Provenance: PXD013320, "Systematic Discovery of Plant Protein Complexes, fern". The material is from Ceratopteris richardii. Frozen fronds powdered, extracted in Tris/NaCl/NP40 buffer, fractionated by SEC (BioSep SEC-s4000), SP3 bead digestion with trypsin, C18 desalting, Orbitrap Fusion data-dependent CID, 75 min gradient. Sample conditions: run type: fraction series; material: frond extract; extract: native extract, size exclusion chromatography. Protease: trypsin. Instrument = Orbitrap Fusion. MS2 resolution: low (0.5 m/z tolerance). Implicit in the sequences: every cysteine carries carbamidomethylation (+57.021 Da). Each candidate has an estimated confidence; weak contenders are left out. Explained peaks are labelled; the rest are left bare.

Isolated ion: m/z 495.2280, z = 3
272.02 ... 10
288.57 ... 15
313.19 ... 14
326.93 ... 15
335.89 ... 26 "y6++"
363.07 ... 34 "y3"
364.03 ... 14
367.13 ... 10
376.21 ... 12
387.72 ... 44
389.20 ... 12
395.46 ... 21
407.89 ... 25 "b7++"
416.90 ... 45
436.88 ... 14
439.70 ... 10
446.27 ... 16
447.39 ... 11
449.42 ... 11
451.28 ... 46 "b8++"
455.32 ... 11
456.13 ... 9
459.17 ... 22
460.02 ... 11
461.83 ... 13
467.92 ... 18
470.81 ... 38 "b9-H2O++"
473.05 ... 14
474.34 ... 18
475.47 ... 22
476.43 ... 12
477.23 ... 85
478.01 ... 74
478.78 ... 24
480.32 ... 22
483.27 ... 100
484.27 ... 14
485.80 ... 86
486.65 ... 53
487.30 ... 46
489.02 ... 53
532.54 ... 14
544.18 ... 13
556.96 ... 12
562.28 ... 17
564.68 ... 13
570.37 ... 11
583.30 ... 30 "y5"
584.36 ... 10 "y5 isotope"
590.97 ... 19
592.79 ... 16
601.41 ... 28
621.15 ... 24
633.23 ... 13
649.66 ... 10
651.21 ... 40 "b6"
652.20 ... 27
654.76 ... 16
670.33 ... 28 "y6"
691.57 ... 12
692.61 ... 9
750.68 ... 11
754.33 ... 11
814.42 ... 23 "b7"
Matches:
1) YTDGTIYSGYTSR - 0.90
Modifications: none | Chemical formula: C65H94N16O24 | Calculated mass: 1482.6627 Da | Precursor mass error: -0.3 ppm | Intensity explained: 19% | Measured neutral mass: 1482.662 Da | Order not fixed by the main ion series: Y1-I6, G9-Y10, T11-R13